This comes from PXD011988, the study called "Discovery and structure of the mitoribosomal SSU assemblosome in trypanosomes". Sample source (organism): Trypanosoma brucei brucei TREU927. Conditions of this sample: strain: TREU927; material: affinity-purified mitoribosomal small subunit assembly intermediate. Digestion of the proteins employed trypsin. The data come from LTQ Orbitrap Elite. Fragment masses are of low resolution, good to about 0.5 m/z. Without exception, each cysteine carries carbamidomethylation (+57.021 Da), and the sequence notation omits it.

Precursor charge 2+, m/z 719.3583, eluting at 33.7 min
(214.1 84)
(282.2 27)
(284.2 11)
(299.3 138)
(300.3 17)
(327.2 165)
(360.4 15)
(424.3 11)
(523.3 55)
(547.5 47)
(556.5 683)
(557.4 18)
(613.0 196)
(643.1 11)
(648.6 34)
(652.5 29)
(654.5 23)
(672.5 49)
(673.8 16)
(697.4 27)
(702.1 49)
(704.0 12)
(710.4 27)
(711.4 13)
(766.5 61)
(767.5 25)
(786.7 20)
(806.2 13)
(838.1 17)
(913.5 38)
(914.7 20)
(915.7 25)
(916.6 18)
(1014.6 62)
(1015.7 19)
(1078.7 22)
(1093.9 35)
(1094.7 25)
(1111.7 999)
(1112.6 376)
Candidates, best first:
1) AAALPTFNEYGQR [99%]
Mods: none
Elemental formula: C64H96N18O20
Mass error: -1.9 ppm
Explained intensity: 92%
From protein: tRNA pseudouridine synthase A-like protein (Tb10.61.0690, Q387U9)
Position in protein: 436-448
Taxon: Trypanosoma brucei
Order taken from the database: G11-R13
Identified fragments: b3 at 214.1, a4 at 299.3, b4 at 327.2, y3 at 360.4, y4 at 523.3, y9-H2O^2 at 547.5, y9^2 at 556.5, y10^2 at 613.0, y11^2 at 648.6, y5 at 652.5, b7-H2O at 654.5, b7 at 672.5, p-H2O^2 at 710.4, y6 at 766.5, y6 M+1 at 767.5, b8 at 786.7, y7 at 913.5, y7 M+1 at 914.7, b9 at 915.7, b9 M+1 at 916.6, y8 at 1014.6, y8 M+1 at 1015.7, b10 at 1078.7, y9 at 1111.7, y9 M+1 at 1112.6